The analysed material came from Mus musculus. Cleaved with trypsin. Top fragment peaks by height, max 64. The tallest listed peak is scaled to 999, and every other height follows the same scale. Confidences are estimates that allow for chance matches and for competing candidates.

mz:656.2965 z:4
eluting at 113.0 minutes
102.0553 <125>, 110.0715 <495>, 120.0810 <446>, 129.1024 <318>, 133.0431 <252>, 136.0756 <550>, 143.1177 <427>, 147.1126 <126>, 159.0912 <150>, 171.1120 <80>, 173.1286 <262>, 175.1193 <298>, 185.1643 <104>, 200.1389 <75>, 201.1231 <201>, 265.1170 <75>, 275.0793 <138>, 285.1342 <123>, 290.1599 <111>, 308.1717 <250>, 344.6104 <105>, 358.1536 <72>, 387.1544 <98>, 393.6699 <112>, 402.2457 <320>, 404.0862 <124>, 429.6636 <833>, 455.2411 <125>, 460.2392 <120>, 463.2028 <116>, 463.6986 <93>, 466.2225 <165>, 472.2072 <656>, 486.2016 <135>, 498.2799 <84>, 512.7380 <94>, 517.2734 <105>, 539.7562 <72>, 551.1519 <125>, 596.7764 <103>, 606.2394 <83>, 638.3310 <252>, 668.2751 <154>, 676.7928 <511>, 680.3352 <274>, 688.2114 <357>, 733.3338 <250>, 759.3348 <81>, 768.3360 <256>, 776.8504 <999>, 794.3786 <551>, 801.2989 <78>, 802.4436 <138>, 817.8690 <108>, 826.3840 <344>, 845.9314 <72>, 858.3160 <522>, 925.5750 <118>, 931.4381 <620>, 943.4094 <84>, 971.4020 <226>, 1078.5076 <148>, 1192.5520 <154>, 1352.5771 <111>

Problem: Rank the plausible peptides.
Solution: GIHFC(triox)HDLVSLC(cam)NFHNYDNLR
Confidence: fairly high
Other contenders: none in contention

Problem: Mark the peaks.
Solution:
H immonium 110.0715
F immonium 120.0810
C(cam) immonium 133.0431
Y immonium 136.0756
a2 143.1177
b2 171.1120
SL-CO internal 173.1286
y1 175.1193
SL internal 201.1231
C(cam)N internal 275.0793
HF internal 285.1342
b3-H2O 290.1599
b3 308.1717
y3 402.2457
C(triox)HD internal 404.0862
b7++ 429.6636
b4 455.2411
y7++ 466.2225
b8++ 486.2016
y4 517.2734
y8++ 539.7562
FC(triox)HD internal 551.1519
y9++ 596.7764
b5 606.2394
y10-NH3++ 668.2751
y10++ 676.7928
y5 680.3352
y11++ 733.3338
y12-NH3++ 768.3360
y12++ 776.8504
y6 794.3786
y13-NH3++ 817.8690
y13++ 826.3840
b7 858.3160
y7 931.4381
a8 943.4094
b8 971.4020
y8 1078.5076
y9 1192.5520
y10 1352.5771